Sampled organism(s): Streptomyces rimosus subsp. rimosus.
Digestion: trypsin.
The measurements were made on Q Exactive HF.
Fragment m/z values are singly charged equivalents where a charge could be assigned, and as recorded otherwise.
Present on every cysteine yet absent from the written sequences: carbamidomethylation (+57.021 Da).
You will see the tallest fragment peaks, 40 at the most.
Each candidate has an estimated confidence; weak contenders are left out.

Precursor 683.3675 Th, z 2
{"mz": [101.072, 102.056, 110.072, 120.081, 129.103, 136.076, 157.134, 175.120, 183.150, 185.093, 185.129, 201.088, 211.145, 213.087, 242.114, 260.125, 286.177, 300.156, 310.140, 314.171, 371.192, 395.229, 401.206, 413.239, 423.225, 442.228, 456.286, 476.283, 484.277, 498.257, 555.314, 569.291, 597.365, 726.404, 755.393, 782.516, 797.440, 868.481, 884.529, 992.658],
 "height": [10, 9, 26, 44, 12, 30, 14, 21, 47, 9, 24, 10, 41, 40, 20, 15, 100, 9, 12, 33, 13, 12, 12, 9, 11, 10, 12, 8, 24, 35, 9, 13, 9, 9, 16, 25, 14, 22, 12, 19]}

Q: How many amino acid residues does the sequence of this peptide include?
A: The peptide has 14 residues.

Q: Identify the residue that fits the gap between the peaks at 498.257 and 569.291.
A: Taking the difference yields 71.034, in agreement with alanine (A), residue mass 71.037.

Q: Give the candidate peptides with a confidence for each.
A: LAELGIEAAPDPLG, 99%

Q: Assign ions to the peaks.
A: E immonium 102.056; a2 157.134; b2 185.129; y3 286.177; ELG internal 300.156; PDP internal 310.140; b3 314.171; AELG internal 371.192; y4 401.206; ELGI internal 413.239; PDPL internal 423.225; b5 484.277; y5 498.257; y6 569.291; b6 597.365; b7 726.404; b8 797.440; b9 868.481